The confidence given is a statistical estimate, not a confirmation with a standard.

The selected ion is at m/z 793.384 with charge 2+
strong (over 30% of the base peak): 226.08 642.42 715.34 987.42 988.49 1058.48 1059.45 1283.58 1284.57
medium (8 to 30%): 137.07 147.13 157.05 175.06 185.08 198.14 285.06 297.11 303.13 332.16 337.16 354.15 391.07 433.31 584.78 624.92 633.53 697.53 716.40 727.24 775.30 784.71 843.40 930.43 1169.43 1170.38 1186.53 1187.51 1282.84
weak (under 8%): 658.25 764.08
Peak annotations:
ion	m/z
y1 +R(+10)	185.08
y2 +F	332.16
y3 +T	433.31
y5 +PQ	658.25
y6 +G	715.34
y7 +Q	843.40
y8 +S	930.43
y9 +G	987.42
y10 +A	1058.48
y11 +Q	1186.53
y12 +P	1283.58
y12++	642.42
b2 +SS	175.06
b3 +Q	303.13
y11-NH3	1169.43
y11-H2O++	584.78
y13-H2O++	697.53
b2-H2O	157.05
b3-H2O	285.06
a2	147.13
y6 iso1	716.40
y9 iso1	988.49
y10 iso1	1059.45
y11 iso1	1187.51
y12 iso1	1284.57
Candidate peptides:
- SSQPQAGSQGPQTFR(+10), 99%
Modifications: a heavy SILAC label on R15
Elemental formula: C59[13C]6H102N18[15N]4O24
Calculated mass: 1584.7520 Da
Share of listed intensity explained: 78%
Backbone bonds with an ion: 12 of 14
Source protein: RING-type E3 ubiquitin-protein ligase PPIL2 (PPIL2, Q13356)
Residues: 463-477
Organism: Homo sapiens
Order not shown by the fragments: P11-Q12

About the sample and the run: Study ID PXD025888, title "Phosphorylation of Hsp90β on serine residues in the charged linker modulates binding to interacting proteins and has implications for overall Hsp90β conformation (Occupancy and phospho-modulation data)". Biological source: Homo sapiens. The measurements were made on Orbitrap Fusion. Fragment m/z values are accurate only to about 0.5.